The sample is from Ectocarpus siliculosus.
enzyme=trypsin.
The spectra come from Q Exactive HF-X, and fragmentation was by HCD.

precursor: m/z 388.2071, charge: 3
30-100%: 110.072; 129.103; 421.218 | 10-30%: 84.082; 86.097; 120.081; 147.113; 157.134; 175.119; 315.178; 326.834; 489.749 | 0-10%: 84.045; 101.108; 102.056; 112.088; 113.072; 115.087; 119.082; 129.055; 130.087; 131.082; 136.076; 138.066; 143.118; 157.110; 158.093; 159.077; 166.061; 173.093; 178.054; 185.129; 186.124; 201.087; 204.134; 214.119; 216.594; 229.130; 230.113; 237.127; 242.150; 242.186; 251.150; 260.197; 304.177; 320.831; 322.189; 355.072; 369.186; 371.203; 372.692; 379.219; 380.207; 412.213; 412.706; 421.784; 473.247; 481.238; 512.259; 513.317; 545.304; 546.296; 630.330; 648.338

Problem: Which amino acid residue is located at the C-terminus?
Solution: It is arginine (R).

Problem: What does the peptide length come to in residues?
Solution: Number of residues: 11.

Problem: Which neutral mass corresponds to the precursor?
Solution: The value is 1161.599 Da, the product of (m/z − 1.00728) and 3.

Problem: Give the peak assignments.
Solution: y1 +R = 175.119, y5 = 473.247, y5^2+ = 237.127, y6^2+ +R = 315.178, y7^2+ +D = 372.692, y8^2+ +P = 421.218, y9^2+ +H = 489.749, y9^3+ = 326.834, b2 +AL = 185.129, b3 +H = 322.189, y1-H2O = 157.110, y1-NH3 = 158.093, y8-H2O^2+ = 412.213, y8-NH3^2+ = 412.706, y9-NH3^2+ = 481.238, b3-H2O = 304.177, a2 = 157.134, internal-LH = 251.150, internal-PDR = 369.186, L/I immonium = 86.097, H immonium = 110.072, R-NH3 immonium = 112.088

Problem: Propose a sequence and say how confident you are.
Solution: {"ALHPDRPGGSR": "99%"}